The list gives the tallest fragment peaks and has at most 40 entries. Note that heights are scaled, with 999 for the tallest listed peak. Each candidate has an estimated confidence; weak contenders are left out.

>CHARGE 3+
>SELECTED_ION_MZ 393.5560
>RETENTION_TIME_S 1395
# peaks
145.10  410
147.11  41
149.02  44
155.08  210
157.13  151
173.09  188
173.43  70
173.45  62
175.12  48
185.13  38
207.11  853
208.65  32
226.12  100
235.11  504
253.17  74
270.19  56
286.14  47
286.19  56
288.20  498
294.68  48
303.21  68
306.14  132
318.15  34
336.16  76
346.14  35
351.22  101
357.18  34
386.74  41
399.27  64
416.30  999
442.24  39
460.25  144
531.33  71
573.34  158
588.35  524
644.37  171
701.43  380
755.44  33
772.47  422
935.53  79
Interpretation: ATAYALGDIRK (very high, 99%)
PTMs: none | Calculated mass: 1177.6455 Da | Precursor mass error: +0.5 ppm | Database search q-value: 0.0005 | From protein: inorganic diphosphatase (ppaC, Q18D73) | Protein positions: 33-43
Annotation:
ion	m/z
a2	145.10
y1	147.11
b2-H2O	155.08
internal-AL-CO	157.13
b2	173.09
internal-AL	185.13
internal-AY-CO	207.11
y3++	208.65
b3-H2O	226.12
internal-AY	235.11
internal-IR	270.19
internal-LGD	286.14
y2-NH3	286.19
y5++	294.68
y2	303.21
internal-AYA	306.14
internal-TAY-H2O	318.15
internal-TAY	336.16
y6++	351.22
internal-ALGD	357.18
y7++	386.74
y3-NH3	399.27
y3	416.30
internal-GDIR	442.24
y4	531.33
y5	588.35
y6	701.43
y7-NH3	755.44
y7	772.47
y8	935.53

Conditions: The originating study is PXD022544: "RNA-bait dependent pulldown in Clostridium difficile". Derived from Clostridioides difficile 630. Conditions of this sample: strain: 630; material: cell lysate; extract: RNA-bait pull-down eluate (streptavidin beads). The peptides come from proteins digested with trypsin. The instrument in this experiment was Orbitrap Fusion; ions were fragmented by HCD.